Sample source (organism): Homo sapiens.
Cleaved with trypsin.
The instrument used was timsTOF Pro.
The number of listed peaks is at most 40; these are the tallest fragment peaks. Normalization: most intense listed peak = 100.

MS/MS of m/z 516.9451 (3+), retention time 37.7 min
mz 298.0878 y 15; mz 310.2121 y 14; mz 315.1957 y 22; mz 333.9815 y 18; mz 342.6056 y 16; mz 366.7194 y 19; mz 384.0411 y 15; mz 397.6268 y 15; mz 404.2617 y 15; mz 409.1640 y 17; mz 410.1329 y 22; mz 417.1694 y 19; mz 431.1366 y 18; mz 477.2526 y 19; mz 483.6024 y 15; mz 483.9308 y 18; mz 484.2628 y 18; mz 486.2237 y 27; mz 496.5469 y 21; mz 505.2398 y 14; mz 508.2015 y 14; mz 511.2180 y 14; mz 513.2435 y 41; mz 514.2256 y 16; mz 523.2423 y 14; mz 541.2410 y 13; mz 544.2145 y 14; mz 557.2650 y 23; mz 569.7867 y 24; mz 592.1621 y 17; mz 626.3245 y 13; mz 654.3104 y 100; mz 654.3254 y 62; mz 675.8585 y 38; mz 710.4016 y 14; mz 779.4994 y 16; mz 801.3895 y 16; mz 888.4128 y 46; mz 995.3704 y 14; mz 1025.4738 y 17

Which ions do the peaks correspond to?
486.2237,y3 +C(pam)HR
557.2650,y4 +A
654.3104,y5 +P
801.3895,y6 +F
888.4128,y7 +S
1025.4738,y8 +H
513.2435,y8++
569.7867,y9++ +I
626.3245,y10++ +L
675.8585,y11++ +V
310.2121,int PVL

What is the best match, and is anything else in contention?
{"TPVLIHSFPAC(pam)HR": "confident, 99%"}

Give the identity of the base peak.
Ion y5 is the peak at m/z 654.3104: the last 5 residues (PACHR), charge 1+.